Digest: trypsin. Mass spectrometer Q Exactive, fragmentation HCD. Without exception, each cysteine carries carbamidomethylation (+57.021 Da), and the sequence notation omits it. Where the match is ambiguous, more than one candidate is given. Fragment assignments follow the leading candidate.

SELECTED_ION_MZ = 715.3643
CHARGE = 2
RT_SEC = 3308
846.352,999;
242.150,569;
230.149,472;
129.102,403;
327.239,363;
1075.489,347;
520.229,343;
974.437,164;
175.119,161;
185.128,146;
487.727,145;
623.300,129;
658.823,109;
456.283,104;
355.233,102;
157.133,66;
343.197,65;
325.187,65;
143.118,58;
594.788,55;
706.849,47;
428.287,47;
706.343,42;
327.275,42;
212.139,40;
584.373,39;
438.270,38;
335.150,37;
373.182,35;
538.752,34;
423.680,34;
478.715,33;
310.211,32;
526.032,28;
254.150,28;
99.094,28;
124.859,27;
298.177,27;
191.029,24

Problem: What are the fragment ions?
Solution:
y(1) +R	175.119
y(2) +C	335.150
y(4) +GQ	520.229
y(7) +PND	846.352
y(7) 2+	423.680
y(8) +K	974.437
y(8) 2+	487.727
y(9) +T	1075.489
y(10) 2+ +I	594.788
y(11) 2+ +G	623.300
y(12) 2+ +A	658.823
b(2) +LA	185.128
b(3) +G	242.150
b(4) +I	355.233
b(5) +T	456.283
b(6) +K	584.373
y(8)-H2O 2+	478.715
b(5)-H2O	438.270
a(2)	157.133
a(4)	327.239
a(5)	428.287
precursor-NH3 2+	706.849
TK-H2O internal	212.139
TK internal	230.149
AGIT internal	343.197

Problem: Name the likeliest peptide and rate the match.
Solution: LAGITKPNDGQCR, probability 99%

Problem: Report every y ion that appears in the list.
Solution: y1, y2, y4, y7, y8, y9, y10, y11 and y12.

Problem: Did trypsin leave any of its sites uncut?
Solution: There are none.

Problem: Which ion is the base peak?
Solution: Peak m/z 846.352 -> y(7): the last 7 residues (PNDGQCR), charge 1+.

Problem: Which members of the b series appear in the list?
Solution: b2, b3, b4, b5 and b6.